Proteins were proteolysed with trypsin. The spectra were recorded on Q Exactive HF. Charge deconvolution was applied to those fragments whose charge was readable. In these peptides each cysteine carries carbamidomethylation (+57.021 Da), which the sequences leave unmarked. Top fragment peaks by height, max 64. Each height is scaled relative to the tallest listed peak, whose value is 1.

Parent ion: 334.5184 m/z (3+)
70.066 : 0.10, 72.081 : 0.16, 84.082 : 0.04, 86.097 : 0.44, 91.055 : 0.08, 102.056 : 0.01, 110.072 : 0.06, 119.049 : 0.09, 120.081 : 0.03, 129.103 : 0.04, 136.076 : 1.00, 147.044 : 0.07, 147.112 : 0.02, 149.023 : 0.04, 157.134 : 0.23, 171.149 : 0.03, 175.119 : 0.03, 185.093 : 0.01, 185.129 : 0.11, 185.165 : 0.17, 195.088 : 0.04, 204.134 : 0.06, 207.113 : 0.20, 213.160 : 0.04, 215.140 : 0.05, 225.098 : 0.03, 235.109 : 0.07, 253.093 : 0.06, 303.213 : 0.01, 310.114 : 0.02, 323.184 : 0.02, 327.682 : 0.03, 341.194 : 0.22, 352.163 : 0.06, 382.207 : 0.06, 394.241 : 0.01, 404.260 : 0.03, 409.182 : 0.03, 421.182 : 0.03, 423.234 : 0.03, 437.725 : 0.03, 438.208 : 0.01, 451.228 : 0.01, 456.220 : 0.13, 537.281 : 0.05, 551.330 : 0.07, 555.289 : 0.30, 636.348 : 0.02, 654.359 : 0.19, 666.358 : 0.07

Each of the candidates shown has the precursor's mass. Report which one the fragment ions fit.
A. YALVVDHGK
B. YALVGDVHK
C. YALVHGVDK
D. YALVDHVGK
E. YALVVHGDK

A. Totals of matched b and y ions: 8 for A, 5 for B, 5 for C, 6 for D and 6 for E.

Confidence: 0.99
Assignments:
72.08: Imm-V
84.08: Imm-K-NH3
86.10: Imm-L/I
110.07: Imm-H
129.10: y1-H2O
136.08: Imm-Y
147.11: y1
157.13: internal AL-CO
185.13: internal AL
185.17: internal LV-CO
195.09: internal HG
204.13: y2
207.11: a2
213.16: internal LV
225.10: internal DH-CO
235.11: b2
253.09: internal DH
310.11: internal DHG
323.18: y3-H2O
327.68: y6^2+
341.19: y3
352.16: internal VDH
409.18: internal VDHG
438.21: y4-H2O
451.23: internal VVDH
456.22: y4
537.28: y5-H2O
555.29: y5
636.35: y6-H2O
654.36: y6